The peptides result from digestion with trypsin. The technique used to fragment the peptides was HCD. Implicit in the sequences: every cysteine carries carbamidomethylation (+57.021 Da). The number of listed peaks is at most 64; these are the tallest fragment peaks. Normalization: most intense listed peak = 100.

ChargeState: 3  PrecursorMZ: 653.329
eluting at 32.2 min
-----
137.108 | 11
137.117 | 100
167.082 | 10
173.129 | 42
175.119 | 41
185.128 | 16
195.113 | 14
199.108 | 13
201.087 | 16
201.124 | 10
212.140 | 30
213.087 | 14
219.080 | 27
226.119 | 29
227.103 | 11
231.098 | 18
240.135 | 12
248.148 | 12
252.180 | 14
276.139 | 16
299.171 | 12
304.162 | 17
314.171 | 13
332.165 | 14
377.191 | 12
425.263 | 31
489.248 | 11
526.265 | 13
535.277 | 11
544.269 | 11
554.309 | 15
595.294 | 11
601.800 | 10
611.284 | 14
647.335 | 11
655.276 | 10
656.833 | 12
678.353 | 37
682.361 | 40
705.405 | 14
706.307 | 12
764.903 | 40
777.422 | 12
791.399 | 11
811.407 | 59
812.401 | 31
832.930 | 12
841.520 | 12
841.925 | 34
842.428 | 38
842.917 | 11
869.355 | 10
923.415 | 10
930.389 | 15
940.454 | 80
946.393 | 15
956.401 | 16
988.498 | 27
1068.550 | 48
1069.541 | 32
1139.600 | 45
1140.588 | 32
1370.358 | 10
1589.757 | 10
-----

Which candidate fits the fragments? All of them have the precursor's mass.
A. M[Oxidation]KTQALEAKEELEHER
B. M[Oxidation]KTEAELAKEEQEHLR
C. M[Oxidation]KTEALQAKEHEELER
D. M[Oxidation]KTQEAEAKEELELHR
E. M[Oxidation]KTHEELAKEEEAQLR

Select B (M[Oxidation]KTEAELAKEEQEHLR). Matching b and y ions: 9 for A, 13 for B, 9 for C, 7 for D and 5 for E.

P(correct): 99%
Annotated peaks: 175.119 = y1 | 212.140 = b2-CH4SO | 276.139 = b2 | 314.171 = int(AEL) | 377.191 = b3 | 425.263 = y3 | 526.265 = y8-NH3++ | 554.309 = y4 | 647.335 = precursor-H2O+++ | 682.361 = y5 | 706.307 = b6 | 791.399 = y13++ | 811.407 = y6 | 832.930 = y14-H2O++ | 841.925 = y14++ | 842.428 = y14++ 13C | 923.415 = y7-NH3 | 940.454 = y7 | 1068.550 = y8 | 1139.600 = y9